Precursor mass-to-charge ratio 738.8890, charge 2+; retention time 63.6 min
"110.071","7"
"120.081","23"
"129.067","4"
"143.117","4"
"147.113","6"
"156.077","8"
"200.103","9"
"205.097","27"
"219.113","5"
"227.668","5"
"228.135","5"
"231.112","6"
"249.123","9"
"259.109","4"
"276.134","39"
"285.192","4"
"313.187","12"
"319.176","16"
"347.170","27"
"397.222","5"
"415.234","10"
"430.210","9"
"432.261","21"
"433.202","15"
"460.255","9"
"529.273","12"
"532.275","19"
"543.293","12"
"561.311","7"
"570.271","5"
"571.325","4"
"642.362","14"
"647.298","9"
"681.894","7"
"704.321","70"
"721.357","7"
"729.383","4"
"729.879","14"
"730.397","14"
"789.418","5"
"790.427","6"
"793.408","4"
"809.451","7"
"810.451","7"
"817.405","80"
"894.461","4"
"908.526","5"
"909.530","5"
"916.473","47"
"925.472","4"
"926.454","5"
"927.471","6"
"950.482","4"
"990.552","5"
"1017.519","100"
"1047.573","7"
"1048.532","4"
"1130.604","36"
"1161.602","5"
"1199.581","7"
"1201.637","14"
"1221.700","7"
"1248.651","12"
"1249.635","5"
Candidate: FGAALTVLGDVNGDK - 99%
Elemental formula: C65H105N17O22
Monoisotopic mass: 1475.7620 Da
Matched intensity: 71%
Bond coverage: 11 of 14
Fragment assignments: 1017.519 [y10], 817.405 [y8], 704.321 [y7], 916.473 [y9], 276.134 [b3], 1130.604 [y11], 205.097 [b2], 347.170 [b4], 120.081 [immonium F], 432.261 [a5], 532.275 [y5], 319.176 [a4], 433.202 [y4], 1201.637 [y12], 729.879 [p-18(2+)], 642.362 [b7-18], 313.187 [internal-GAAL], 543.293 [b6-18], 647.298 [y6], 460.255 [b5], 200.103 [internal-GAA], 147.113 [y1], 129.067 [internal-GA]

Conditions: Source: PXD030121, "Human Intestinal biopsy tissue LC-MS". The sample originates from Homo sapiens. Experimental condition: material: colon biopsy tissue; clinical group: severe ulcerative colitis; treatment: none (no infliximab history). Proteolysis was carried out with trypsin. Instrument: Orbitrap Exploris 480; fragmentation: HCD.